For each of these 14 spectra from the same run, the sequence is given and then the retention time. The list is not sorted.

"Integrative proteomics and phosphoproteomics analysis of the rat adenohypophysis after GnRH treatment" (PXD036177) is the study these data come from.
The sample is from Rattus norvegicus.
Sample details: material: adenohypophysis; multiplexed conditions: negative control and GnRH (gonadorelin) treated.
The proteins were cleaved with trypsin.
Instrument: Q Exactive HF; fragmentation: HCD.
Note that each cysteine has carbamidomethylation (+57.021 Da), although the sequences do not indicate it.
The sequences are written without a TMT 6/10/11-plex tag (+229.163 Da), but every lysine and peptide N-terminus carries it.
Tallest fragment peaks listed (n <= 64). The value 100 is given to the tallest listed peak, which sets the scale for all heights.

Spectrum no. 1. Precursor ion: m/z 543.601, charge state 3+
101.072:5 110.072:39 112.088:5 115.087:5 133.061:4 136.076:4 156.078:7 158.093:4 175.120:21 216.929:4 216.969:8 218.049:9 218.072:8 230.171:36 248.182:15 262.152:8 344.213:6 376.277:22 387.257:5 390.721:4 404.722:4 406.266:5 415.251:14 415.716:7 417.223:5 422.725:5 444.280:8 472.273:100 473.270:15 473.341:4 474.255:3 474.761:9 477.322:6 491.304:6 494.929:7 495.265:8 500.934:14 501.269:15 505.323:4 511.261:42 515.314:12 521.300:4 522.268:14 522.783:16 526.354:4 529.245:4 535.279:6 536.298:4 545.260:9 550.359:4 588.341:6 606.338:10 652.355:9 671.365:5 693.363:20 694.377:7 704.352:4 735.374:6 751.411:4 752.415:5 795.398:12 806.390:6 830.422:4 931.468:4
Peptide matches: {"M[Oxidation]FQM[Oxidation]HSDDK": "highly likely, 95%"}
Peaks accounted for: 110.072 [Imm-H]; 230.171 [whole tag]; 376.277 [y1]; 693.363 [y4]; 522.268 [precursor-CH4SO+++]; 606.338 [y3]; 415.716 [y5++]; 491.304 [y2]; 735.374 [b4-CH4SO]; 101.072 [Imm-Q]; 830.422 [y5]
tR = 14.9 min

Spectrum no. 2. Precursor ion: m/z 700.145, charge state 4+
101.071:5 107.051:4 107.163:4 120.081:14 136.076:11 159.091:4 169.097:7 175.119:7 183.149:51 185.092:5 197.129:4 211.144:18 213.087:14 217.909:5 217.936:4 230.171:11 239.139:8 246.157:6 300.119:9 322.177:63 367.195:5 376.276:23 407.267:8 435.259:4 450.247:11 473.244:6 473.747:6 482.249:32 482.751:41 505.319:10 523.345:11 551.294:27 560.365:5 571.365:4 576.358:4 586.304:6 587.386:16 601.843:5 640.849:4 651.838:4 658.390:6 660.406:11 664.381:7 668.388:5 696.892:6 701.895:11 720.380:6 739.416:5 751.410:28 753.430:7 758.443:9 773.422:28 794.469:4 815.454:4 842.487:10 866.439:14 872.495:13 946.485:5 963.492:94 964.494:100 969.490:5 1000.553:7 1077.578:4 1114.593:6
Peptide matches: {"VELSDVQNPAISISENVLHFK": "almost certain, 99%"}
Peaks accounted for: 773.422 [b5]; 376.276 [y1]; 120.081 [Imm-F]; 872.495 [b6]; 523.345 [y2]; 230.171 [whole tag]; 701.895 [y10++]; 660.406 [y3]; 842.487 [y13++]; 758.443 [y11++]; 1000.553 [b7]; 658.390 [b4]; 1114.593 [b8]; 601.843 [y8++]; 101.071 [Imm-Q]; 571.365 [b3]
tR = 51.9 min

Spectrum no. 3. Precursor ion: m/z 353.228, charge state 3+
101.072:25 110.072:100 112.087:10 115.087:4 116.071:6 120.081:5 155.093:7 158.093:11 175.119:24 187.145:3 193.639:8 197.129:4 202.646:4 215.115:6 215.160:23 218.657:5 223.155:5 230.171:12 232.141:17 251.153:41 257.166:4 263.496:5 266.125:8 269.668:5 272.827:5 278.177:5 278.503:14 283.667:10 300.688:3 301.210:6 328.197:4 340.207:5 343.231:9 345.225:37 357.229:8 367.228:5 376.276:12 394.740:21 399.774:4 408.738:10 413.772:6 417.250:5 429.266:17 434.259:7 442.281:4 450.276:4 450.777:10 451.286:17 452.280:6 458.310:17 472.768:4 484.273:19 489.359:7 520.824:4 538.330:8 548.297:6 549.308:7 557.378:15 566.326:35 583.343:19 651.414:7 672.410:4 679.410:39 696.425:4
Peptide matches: {"RDVLLGR": "almost certain, 99%"}
Peaks accounted for: 251.153 [b2++]; 345.225 [y3]; 175.119 [y1]; 583.343 [b3-NH3]; 484.273 [b2-NH3]; 232.141 [y2]; 458.310 [y4]; 557.378 [y5]; 230.171 [whole tag]; 158.093 [y1-NH3]; 112.087 [Imm-R-NH3]; 193.639 [b1++]; 357.229 [b4++]; 413.772 [b5++]; 215.115 [y2-NH3]; 328.197 [y3-NH3]; 696.425 [b4-NH3]; 442.281 [b6++]; 672.410 [y6]; 300.688 [b3++]
tR = 21.3 min

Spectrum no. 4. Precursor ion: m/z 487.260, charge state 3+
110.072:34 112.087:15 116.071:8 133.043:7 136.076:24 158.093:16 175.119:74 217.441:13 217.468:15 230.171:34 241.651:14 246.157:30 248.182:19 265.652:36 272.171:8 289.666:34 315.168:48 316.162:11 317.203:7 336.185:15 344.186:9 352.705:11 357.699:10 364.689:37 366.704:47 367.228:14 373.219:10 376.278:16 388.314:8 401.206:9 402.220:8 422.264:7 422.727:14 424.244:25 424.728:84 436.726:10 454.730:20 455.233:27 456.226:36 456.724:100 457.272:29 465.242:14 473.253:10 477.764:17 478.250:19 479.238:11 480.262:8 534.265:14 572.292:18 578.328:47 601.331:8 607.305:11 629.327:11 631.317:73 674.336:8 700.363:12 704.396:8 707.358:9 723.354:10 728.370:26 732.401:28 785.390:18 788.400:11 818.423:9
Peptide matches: {"HGPGPGPPSGGSAR": "almost certain, 99%"}
Peaks accounted for: 175.119 [y1]; 631.317 [y7]; 366.704 [b6++]; 578.328 [b4]; 364.689 [y8++]; 230.171 [whole tag]; 110.072 [Imm-H]; 289.666 [b4++]; 246.157 [y2]; 732.401 [b6]; 728.370 [y8]; 785.390 [y9]; 158.093 [y1-NH3]; 112.087 [Imm-R-NH3]; 534.265 [y6]; 367.228 [b1]; 316.162 [y7++]; 357.699 [b6-H2O++]
tR = 8.5 min

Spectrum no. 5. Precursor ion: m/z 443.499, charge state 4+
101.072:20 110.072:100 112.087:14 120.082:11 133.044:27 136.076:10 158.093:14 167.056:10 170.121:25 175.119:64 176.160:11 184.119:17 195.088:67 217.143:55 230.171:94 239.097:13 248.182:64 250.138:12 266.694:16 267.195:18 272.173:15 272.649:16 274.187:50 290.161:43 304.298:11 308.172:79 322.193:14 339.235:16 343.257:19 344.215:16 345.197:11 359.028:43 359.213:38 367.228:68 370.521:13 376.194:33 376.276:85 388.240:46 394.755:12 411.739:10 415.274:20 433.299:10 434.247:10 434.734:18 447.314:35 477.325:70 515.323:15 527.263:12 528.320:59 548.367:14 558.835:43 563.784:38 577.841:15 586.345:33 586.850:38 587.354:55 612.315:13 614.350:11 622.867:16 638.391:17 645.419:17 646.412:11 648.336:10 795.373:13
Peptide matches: {"HCQSLRDPATK": "almost certain, 99%"}
Peaks accounted for: 110.072 [Imm-H]; 230.171 [whole tag]; 376.276 [y1]; 477.325 [y2]; 367.228 [b1]; 558.835 [y8++]; 563.784 [b7++]; 376.194 [b7+++]; 133.044 [Imm-C(cam)]; 101.072 [Imm-Q]; 184.119 [b1++]; 645.419 [y4]; 339.235 [a1]; 622.867 [y9++]; 515.323 [y7++]; 548.367 [y3]; 112.087 [Imm-R-NH3]; 612.315 [b8++]; 527.263 [b2]; 614.350 [y9-NH3++]
tR = 13.3 min

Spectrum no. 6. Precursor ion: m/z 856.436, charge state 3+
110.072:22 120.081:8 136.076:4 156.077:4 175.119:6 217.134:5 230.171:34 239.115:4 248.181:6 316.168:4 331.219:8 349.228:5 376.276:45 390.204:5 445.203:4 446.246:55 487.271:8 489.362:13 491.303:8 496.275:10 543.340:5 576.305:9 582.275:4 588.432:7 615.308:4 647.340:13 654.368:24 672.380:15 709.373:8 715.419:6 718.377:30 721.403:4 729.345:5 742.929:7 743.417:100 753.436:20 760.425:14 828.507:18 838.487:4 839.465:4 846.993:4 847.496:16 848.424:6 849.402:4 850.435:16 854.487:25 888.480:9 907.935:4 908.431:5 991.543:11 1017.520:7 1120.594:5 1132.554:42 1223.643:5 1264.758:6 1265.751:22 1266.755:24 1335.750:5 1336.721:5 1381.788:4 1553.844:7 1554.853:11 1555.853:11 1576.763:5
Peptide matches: {"CSVALQEDPFAEHTVYDK": "almost certain, 99%"}
Peaks accounted for: 376.276 [y1]; 1132.554 [b8]; 230.171 [whole tag]; 718.377 [y10++]; 854.487 [y5]; 654.368 [y3]; 110.072 [Imm-H]; 753.436 [y4]; 850.435 [precursor-H2O+++]; 760.425 [b5]; 647.340 [b4]; 991.543 [y6]; 496.275 [y6++]; 888.480 [b6]; 576.305 [b3]; 709.373 [y10-H2O++]; 491.303 [y2]; 120.081 [Imm-F]; 487.271 [y6-H2O++]; 1017.520 [b7]; 908.431 [b14++ isotope]; 1576.763 [b12]; 390.204 [b1]; 1120.594 [y7]; 907.935 [b14++]; 316.168 [int. PFA]; 239.115 [int. HT]; 136.076 [Imm-Y]
tR = 42.3 min

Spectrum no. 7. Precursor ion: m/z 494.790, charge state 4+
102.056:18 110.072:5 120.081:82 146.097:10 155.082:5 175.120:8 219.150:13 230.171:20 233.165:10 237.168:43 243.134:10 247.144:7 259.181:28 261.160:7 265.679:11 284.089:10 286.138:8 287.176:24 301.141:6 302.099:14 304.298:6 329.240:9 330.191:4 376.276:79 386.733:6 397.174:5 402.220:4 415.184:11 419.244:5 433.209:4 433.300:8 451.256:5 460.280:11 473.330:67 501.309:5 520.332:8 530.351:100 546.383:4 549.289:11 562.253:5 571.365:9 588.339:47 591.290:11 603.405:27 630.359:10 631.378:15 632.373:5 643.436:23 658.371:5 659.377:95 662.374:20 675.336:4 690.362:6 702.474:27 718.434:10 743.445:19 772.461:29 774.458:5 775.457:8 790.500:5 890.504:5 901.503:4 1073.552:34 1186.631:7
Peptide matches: {"VMAGALEGDIFIGPK": "highly likely, 90%", "VMAGALEGDLFIGPK": "less likely, 10%"}
These differ only by I and L, which have the same mass.
Peaks accounted for (first sequence): 530.351 [y3]; 659.377 [b5]; 120.081 [Imm-F]; 376.276 [y1]; 473.330 [y2]; 588.339 [b4]; 237.168 [y2++]; 1073.552 [b9]; 772.461 [b6]; 643.436 [y4]; 230.171 [whole tag]; 102.056 [Imm-E]; 631.378 [a5]; 302.099 [int. EGD]; 265.679 [y3++]; 415.184 [int. LEGD]; 460.280 [b2]; 233.165 [int. IF-CO]; 284.089 [int. EGD-H2O]; 243.134 [int. LE]; 329.240 [b1]; 286.138 [int. GDI]; 261.160 [int. IF]; 1186.631 [b10]; 790.500 [y5]; 155.082 [int. GP]; 433.209 [int. GDIF]; 901.503 [b7]
tR = 50.6 min

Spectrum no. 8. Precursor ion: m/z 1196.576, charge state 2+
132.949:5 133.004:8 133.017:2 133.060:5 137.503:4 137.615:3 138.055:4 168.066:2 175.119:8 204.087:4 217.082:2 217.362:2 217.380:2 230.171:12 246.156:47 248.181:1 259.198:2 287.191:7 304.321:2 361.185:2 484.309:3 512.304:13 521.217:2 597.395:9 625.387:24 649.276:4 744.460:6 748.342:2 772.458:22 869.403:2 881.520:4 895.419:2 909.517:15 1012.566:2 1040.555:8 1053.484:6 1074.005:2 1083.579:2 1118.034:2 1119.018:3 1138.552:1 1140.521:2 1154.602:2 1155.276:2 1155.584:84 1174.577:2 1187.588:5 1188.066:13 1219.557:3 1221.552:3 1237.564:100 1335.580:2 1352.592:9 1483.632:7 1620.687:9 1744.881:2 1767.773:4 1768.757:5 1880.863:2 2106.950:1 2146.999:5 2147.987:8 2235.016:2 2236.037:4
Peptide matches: {"GPQLFHMDPSGTFVQCDAR": "almost certain, 99%"}
Peaks accounted for: 1237.564 [y11]; 1155.584 [b8]; 246.156 [y2]; 625.387 [b4]; 772.458 [b5]; 909.517 [b6]; 512.304 [b3]; 1188.066 [precursor-NH3++]; 230.171 [whole tag]; 1352.592 [y12]; 1620.687 [y14]; 597.395 [a4]; 1040.555 [b7]; 2147.987 [b17 isotope]; 175.119 [y1]; 1483.632 [y13]; 287.191 [b1]; 1053.484 [y9]; 744.460 [a5]; 2146.999 [b17]; 1187.588 [precursor-H2O++]; 1767.773 [y15]; 881.520 [a6]; 649.276 [y5]; 484.309 [a3]; 1219.557 [y11-H2O]; 895.419 [y7]; 521.217 [y4]; 1012.566 [a7]; 1074.005 [b17++]; 748.342 [y6]; 1335.580 [y12-NH3]; 361.185 [y3]; 259.198 [a1]; 1140.521 [y10]; 1880.863 [y16]; 1138.552 [b8-NH3]
tR = 43.9 min

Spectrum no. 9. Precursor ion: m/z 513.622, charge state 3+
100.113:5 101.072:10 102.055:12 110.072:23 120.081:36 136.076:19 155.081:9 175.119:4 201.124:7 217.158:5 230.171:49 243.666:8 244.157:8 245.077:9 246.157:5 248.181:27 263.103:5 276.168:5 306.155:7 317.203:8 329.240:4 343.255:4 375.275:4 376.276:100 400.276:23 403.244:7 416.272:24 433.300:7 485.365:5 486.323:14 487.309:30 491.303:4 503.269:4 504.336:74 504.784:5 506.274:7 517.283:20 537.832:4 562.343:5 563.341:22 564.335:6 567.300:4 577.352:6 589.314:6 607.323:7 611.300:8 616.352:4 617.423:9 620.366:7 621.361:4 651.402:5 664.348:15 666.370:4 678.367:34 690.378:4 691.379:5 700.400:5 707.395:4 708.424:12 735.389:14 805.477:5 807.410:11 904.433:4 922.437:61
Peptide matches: {"SVFDEDLQK": "almost certain, 99%"}
Peaks accounted for: 376.276 [y1]; 504.336 [y2]; 922.437 [b6]; 230.171 [whole tag]; 120.081 [Imm-F]; 678.367 [b4]; 487.309 [y2-NH3]; 416.272 [b2]; 563.341 [b3]; 486.323 [y2-H2O]; 102.055 [Imm-E]; 807.410 [b5]; 101.072 [Imm-Q]; 245.077 [int. DE]; 617.423 [y3]; 244.157 [y2-NH3++]; 317.203 [b1]; 263.103 [int. FD]; 904.433 [b6-H2O]
tR = 38.2 min

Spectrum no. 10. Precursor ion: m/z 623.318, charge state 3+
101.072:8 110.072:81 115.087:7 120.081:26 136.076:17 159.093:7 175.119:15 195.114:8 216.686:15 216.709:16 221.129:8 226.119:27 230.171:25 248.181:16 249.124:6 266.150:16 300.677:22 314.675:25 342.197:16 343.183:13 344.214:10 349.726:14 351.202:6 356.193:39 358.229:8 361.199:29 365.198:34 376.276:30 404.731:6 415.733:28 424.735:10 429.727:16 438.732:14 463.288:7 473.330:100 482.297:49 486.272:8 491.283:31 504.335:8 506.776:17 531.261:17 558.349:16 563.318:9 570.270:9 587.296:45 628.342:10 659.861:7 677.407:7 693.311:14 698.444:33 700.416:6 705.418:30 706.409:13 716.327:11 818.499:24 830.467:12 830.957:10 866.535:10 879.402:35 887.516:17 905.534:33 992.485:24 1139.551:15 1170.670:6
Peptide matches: {"NFHTFLYEPEWR": "almost certain, 99%"}
Peaks accounted for: 110.072 [Imm-H]; 587.296 [y4]; 356.193 [b4-H2O++]; 879.402 [y6]; 365.198 [b4++]; 491.283 [b2]; 361.199 [y2]; 120.081 [Imm-F]; 230.171 [whole tag]; 314.675 [b3++]; 992.485 [y7]; 136.076 [Imm-Y]; 429.727 [b5-H2O++]; 175.119 [y1]; 1139.551 [y8]; 438.732 [b5++]; 344.214 [b1]; 628.342 [b3]; 221.129 [int. TF-CO]; 486.272 [b6-H2O++]; 159.093 [Imm-W]; 463.288 [a2]; 249.124 [int. TF]
Probable second peptide in the scan: QLSFISPPAPQPK, charge 3, m/z 623.38; its peaks: 376.276 [y1]; 473.330 [y2]; 558.349 [b3]; 698.444 [y4]; 705.418 [b4]; 818.499 [b5]; 866.535 [y6]; 905.534 [b6]; 1170.670 [b9]
tR = 45.4 min

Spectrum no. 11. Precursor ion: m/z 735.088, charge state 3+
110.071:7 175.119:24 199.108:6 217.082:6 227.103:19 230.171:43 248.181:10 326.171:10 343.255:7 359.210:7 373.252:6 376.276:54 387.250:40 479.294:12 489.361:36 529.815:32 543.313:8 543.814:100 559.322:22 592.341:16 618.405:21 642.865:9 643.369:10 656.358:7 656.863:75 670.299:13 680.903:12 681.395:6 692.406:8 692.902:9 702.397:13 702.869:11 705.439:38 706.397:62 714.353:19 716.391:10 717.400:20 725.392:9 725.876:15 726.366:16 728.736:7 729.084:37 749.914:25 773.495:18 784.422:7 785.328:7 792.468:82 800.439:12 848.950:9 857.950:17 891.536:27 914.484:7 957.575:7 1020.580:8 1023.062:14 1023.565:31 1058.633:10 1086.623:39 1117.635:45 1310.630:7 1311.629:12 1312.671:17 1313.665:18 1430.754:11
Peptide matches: {"KGEPSEPEVSSEIK": "almost certain, 99%"}
Peaks accounted for: 543.814 [b6++]; 792.468 [y5]; 656.863 [b8++]; 706.397 [b9++]; 376.276 [y1]; 1117.635 [y8]; 230.171 [whole tag]; 387.250 [b3++]; 1086.623 [b6]; 705.439 [y4]; 729.084 [precursor-H2O+++]; 489.361 [y2]; 891.536 [y6]; 749.914 [b10++]; 559.322 [y8++]; 618.405 [y3]; 227.103 [int. EP]; 773.495 [b3]; 857.950 [b12++]; 592.341 [b7++]; 479.294 [b5++]; 1430.754 [y11]; 326.171 [int. PEV]; 1058.633 [a6]; 848.950 [b12-H2O++]; 1020.580 [y7]; 914.484 [b13++]; 957.575 [b5]; 784.422 [b11-H2O++]; 217.082 [int. SE]; 199.108 [int. EP-CO]
tR = 27.1 min

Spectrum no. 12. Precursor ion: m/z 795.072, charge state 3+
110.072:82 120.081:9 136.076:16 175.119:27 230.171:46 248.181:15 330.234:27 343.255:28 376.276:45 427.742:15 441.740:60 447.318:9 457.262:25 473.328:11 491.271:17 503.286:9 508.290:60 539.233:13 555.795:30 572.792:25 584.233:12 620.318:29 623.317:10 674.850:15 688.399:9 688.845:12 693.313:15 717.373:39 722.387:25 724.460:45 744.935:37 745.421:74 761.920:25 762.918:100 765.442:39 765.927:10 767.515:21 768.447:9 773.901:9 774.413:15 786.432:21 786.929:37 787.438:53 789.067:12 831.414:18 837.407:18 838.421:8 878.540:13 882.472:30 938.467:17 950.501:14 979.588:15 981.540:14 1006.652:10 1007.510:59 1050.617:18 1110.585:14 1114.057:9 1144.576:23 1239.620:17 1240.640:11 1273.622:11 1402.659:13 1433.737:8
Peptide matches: {"LCIEHVEEHGLDVDGIYR": "almost certain, 99%"}
Peaks accounted for: 110.072 [Imm-H]; 508.290 [y4]; 441.740 [b5++]; 1007.510 [y9]; 230.171 [whole tag]; 555.795 [b7++]; 882.472 [b5]; 620.318 [b8++]; 343.255 [b1]; 175.119 [y1]; 572.792 [y10++]; 722.387 [y6]; 1144.576 [y10]; 837.407 [y7]; 831.414 [b12++]; 1239.620 [b8]; 491.271 [b6++]; 938.467 [b14++]; 136.076 [Imm-Y]; 981.540 [b6]; 950.501 [y8]; 1110.585 [b7]; 1402.659 [y12]; 688.845 [b9++]; 789.067 [precursor-H2O+++]; 1273.622 [y11]; 623.317 [y5]; 773.901 [b11++]; 503.286 [b2]
tR = 41.8 min

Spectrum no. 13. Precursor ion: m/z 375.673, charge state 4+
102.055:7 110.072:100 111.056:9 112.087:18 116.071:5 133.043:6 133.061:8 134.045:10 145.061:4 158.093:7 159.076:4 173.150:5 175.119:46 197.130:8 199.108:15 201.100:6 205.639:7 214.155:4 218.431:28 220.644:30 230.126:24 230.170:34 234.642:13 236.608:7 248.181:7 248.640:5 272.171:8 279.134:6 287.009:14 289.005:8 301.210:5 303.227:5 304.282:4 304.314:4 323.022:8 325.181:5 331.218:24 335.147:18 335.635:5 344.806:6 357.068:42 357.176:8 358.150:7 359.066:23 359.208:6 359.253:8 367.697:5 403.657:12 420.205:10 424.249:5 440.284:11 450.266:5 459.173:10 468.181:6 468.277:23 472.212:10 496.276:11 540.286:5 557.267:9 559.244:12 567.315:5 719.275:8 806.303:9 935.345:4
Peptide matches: {"THPESCSHCR": "almost certain, 99%"}
Peaks accounted for: 110.072 [Imm-H]; 175.119 [y1]; 230.170 [whole tag]; 331.218 [b1]; 468.277 [b2]; 335.147 [y2]; 112.087 [Imm-R-NH3]; 234.642 [b2++]; 403.657 [y6++]; 559.244 [y4]; 440.284 [a2]; 459.173 [y7-H2O++]; 472.212 [y3]; 806.303 [y6]; 719.275 [y5]; 158.093 [y1-NH3]; 102.055 [Imm-E]; 236.608 [y3++]; 133.043 [Imm-C(cam)]; 344.806 [y8+++]; 468.181 [y7++]; 303.227 [a1]; 450.266 [b2-H2O]; 935.345 [y7]
tR = 5.0 min

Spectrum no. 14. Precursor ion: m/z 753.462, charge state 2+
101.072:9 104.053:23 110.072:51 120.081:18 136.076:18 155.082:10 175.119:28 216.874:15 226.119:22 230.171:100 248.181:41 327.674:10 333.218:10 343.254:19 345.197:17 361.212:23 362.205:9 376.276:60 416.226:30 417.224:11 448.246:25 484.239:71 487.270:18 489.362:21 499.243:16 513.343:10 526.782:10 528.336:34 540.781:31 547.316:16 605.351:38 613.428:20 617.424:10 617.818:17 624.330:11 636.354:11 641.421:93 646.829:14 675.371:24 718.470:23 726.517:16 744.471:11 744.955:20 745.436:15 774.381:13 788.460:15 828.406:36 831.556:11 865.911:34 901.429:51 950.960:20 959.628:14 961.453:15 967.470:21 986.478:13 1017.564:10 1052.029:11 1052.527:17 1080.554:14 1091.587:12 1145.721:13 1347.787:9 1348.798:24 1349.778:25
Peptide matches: {"MSVQLTQLK": "almost certain, 99%"}
Peaks accounted for: 230.171 [whole tag]; 376.276 [y1]; 448.246 [b2]; 675.371 [b4]; 718.470 [y4]; 361.212 [b1]; 104.053 [Imm-M]; 489.362 [y2]; 744.955 [precursor-NH3++]; 547.316 [b3]; 788.460 [b5]; 959.628 [y6]; 1145.721 [y8]; 744.471 [precursor-H2O++]; 831.556 [y5]; 333.218 [a1]; 1017.564 [b7]; 617.424 [y3]; 101.072 [Imm-Q]
tR = 44.0 min